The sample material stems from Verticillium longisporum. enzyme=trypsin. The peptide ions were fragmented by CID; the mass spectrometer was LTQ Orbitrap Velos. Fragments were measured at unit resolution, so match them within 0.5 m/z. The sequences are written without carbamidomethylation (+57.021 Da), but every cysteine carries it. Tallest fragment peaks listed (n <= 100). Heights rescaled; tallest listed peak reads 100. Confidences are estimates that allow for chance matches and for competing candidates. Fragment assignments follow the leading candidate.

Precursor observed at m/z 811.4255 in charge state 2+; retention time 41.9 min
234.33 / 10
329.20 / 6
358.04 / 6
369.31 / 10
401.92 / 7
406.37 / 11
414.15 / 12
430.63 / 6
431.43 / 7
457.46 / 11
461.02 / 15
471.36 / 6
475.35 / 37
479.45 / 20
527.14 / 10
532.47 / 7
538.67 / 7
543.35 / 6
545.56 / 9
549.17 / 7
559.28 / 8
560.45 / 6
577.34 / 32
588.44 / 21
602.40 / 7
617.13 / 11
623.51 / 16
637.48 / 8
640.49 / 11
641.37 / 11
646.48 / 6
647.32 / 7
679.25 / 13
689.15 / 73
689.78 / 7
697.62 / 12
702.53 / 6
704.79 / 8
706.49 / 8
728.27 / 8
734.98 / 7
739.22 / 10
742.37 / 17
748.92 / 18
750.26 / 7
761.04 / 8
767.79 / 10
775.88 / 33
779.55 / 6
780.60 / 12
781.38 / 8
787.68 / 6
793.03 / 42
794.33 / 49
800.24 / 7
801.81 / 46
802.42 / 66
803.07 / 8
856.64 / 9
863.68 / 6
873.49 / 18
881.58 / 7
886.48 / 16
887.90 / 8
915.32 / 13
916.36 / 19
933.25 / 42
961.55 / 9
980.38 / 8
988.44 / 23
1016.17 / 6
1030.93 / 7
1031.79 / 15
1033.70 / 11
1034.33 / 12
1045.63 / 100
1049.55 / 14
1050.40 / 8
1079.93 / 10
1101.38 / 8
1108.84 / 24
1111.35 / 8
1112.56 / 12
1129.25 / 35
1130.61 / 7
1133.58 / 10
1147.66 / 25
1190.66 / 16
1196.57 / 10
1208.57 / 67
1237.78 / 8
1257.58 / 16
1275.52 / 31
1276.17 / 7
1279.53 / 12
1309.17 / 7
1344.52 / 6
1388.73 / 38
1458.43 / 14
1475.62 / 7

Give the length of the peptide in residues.
15 amino acid residues.

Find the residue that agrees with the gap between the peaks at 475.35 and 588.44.
Between the peaks lies a gap of 113.09, matching leucine or isoleucine (L/I), for which the residue mass is 113.08.

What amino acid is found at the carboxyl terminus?
That is lysine (K).

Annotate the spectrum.
234.33  y2+
329.20  y3-H2O+
401.92  y7++
414.15  b4+
475.35  y4+
549.17  a5+
559.28  b5-H2O+
577.34  b5+
588.44  y5+
617.13  b6-NH3+
640.49  y12++
689.15  y6+
697.62  y13++
873.49  y8+
915.32  b9-H2O+
916.36  b9-NH3+
933.25  b9+
988.44  y9+
1034.33  b10+
1045.63  y10+
1130.61  b11-NH3+
1147.66  b11+
1190.66  y11-H2O+
1208.57  y11+
1257.58  b12-H2O+
1275.52  b12+
1279.53  y12+
1388.73  b13+
1475.62  b14+

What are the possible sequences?
VENAYGDAITIQLSK
Probability: 0.99

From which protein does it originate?
pectate lyase (BN1708_008079, A0A0G4N0Z1), residues 127 to 141 (not unique: other genes encoding it, 2).

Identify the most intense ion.
At m/z 1045.63: y10+, corresponding to the last 10 residues (GDAITIQLSK), charge 1+.

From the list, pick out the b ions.
b4, b5, b9, b10, b11, b12, b13 and b14.

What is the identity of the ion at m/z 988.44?
It is y9+ at m/z 988.44: the last 9 residues (DAITIQLSK), charge 1+.